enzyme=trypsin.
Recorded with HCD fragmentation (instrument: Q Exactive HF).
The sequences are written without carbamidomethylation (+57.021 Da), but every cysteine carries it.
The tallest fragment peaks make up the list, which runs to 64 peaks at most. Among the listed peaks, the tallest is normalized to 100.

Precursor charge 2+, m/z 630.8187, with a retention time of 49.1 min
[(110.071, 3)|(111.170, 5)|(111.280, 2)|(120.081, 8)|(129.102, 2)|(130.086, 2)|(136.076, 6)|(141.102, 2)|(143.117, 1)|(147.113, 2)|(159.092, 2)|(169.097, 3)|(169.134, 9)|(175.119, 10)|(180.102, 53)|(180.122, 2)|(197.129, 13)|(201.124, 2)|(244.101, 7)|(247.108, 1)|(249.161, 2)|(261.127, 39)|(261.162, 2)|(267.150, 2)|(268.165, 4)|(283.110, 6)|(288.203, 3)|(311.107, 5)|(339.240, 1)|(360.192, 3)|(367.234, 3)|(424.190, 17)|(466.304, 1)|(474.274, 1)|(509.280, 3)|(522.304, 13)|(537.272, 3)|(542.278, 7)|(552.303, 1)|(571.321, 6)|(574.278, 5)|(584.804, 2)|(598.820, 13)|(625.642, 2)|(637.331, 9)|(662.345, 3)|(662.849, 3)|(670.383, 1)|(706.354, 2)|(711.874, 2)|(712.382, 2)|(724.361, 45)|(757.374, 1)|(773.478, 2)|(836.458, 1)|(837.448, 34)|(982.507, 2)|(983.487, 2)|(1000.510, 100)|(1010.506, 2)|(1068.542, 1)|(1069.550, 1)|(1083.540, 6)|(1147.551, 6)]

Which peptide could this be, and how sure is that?
IM[Oxidation]YLSDSFLR, 99%

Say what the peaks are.
y8 1000.510; y6 724.361; b2 261.127; y7 837.448; b3 424.190; p-64^2 598.820; y4 522.304; y1 175.119; y5 637.331; Imm-F 120.081; y9-64^2 542.278; internal M[Oxidation]Y-28 283.110; y9 1147.551; Imm-Y 136.076; internal M[Oxidation]Y 311.107; y9^2 574.278; b3-64 360.192; y2 288.203; a4 509.280; b4 537.272; y8-17 983.487; y8-18 982.507; internal FL 261.162; y6-18 706.354; internal LS 201.124
Another precursor seems to contribute: VPAVVVGVVGM[Oxidation]GHVPGIER [z=3] - b2 197.129; b3 268.165; b4 367.234; b5 466.304; y5 571.321